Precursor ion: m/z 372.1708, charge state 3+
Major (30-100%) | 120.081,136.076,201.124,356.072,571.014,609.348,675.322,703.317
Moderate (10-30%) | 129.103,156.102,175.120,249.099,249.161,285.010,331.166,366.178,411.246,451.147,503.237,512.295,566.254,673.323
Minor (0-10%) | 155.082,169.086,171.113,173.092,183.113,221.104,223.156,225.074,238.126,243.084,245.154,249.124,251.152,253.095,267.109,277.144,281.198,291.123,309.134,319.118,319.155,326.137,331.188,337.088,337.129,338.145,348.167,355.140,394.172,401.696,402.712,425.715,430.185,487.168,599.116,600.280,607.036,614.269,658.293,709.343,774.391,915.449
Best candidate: AEHLDHVM(ox)F (prob. 80%); alternatively something else (prob. 20%)
Observed mass: 1113.491 Da
Labelled peaks:
* 338.145 = b3
* 566.254 = b5
* 703.317 = b6
* 401.696 = b7++
* 249.124 = y2-CH4SO
* 600.280 = y5-CH4SO
* 173.092 = a2
* 675.322 = a6
* 366.178 = internal HLD
* 503.237 = internal HLDH
* 120.081 = immonium F

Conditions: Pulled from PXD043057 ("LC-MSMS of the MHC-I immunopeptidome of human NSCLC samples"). The sample originates from Homo sapiens. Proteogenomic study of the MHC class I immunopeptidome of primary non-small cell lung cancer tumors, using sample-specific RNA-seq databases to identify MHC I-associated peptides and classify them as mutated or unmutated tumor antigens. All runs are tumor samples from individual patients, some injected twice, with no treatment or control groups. The sample: material: lung tumor tissue; clinical group: non-small cell lung carcinoma; extract: MHC class I immunoprecipitation (W6/32), eluted peptides. Note that the peptides were measured with no protease digestion. The instrument used was orbitrap.